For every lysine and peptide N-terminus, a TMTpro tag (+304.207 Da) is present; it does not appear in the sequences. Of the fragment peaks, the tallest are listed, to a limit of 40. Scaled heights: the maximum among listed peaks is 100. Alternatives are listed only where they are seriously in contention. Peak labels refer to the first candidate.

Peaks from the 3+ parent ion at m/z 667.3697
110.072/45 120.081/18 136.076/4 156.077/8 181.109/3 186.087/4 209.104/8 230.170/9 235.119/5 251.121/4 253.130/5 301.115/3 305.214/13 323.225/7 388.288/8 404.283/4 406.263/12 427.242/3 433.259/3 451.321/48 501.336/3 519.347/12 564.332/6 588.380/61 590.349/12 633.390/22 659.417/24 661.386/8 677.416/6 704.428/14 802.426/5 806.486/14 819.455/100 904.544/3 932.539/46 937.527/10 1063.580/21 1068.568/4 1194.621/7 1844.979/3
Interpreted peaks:
Imm-H: 110.072
Imm-F: 120.081
AH-CO internal: 181.109
NA internal: 186.087
AH internal: 209.104
NAD internal: 301.115
whole tag: 305.214
b1: 406.263
y1: 451.321
b2-H2O: 501.336
b2: 519.347
y2: 588.380
b3: 633.390
y3: 659.417
b4: 704.428
b5-NH3: 802.426
y4: 806.486
b5: 819.455
a6: 904.544
b6: 932.539
y5: 937.527
b7: 1063.580
y6: 1068.568
b8: 1194.621
Rank 1: TLNADLMMFAHK (high, 99%)
Modifications: only the fixed ones; Molecular formula: C77[13C]14H148N18[15N]4O23S2; Precursor error: -0.4 ppm; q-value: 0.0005; Neutral mass: 1999.087 Da; Residues the ladder does not order: none

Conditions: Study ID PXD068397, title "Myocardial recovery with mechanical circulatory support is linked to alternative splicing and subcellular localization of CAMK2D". The sample was obtained from Homo sapiens. The sample was digested using trypsin. The mass spectrometer used for acquisition was Q Exactive HF-X. Fragments with a clear isotope pattern were recalculated as singly charged ions.